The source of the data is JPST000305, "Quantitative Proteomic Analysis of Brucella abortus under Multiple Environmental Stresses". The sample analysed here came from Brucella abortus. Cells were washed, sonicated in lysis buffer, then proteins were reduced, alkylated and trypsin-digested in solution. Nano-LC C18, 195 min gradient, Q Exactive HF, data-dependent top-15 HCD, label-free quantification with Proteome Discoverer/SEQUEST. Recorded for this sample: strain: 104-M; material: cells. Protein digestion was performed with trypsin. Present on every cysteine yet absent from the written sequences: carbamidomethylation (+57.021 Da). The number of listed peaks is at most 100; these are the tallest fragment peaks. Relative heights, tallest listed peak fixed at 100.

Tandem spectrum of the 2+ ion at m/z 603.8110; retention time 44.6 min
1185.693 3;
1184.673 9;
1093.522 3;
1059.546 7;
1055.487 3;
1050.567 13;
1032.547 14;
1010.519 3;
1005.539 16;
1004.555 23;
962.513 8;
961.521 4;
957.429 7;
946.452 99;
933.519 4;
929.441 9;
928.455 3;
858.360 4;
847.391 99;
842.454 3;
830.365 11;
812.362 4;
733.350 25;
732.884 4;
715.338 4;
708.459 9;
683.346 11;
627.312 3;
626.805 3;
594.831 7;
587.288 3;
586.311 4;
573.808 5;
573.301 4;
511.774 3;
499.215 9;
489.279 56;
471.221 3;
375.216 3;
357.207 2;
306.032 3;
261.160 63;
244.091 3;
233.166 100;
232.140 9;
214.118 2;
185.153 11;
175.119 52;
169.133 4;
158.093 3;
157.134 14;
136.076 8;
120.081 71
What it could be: {"FLVNEDGSLGR": "confident, 99%"}
PTMs: none; Elemental formula: C52H83N15O18; Bond coverage: 7 of 10; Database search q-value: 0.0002; Precursor neutral mass: 1205.607 Da; Order taken from the database: E5-D6, G7-L9
Assigned peaks: 233.166 = a2, 946.452 = y9, 847.391 = y8, 120.081 = imm(F), 261.160 = b2, 489.279 = y5, 175.119 = y1, 733.350 = y7, 830.365 = y8-NH3, 929.441 = y9-NH3, 232.140 = y2, 1059.546 = y10, 715.338 = y7-H2O, 928.455 = y9-H2O, 158.093 = y1-NH3, 244.091 = int. NE, 214.118 = int. VN